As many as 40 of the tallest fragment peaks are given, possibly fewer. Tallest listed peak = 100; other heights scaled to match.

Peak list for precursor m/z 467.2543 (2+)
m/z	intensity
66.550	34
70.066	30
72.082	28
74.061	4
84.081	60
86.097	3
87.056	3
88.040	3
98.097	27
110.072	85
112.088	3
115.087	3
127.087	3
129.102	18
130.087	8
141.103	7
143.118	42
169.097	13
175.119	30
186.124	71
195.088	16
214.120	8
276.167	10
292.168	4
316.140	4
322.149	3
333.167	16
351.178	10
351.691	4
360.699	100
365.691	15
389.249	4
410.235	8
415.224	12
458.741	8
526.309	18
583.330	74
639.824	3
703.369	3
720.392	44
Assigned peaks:
- 175.119: y1 +R
- 276.167: y2 +T
- 389.249: y3 +I
- 526.309: y4 +H
- 583.330: y5 +G
- 292.168: y5++
- 720.392: y6 +H
- 360.699: y6++
- 410.235: y7++ +V
- 214.120: b2 +NV
- 351.178: b3 +H
- 703.369: y6-NH3
- 351.691: y6-H2O++
- 333.167: b3-H2O
- 87.056: a1
- 186.124: a2
- 458.741: precursor-NH3++
- 195.088: internal HG
- 72.082: imm. V
- 74.061: imm. T
- 86.097: imm. L/I
- 110.072: imm. H
- 112.088: imm. R-NH3
Plausible peptides:
1) NVHGHITR: very high, 99%
Bonds covered: 7 of 7; Taxon: Myxococcus xanthus; Order not fixed by the main ion series: none

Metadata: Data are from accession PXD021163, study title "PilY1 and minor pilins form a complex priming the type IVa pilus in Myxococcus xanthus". The biological material was derived from Myxococcus xanthus DK 1622. Sample details: strain: DK1622 derivative. Proteolytic enzyme: trypsin. The instrument in this experiment was Q Exactive.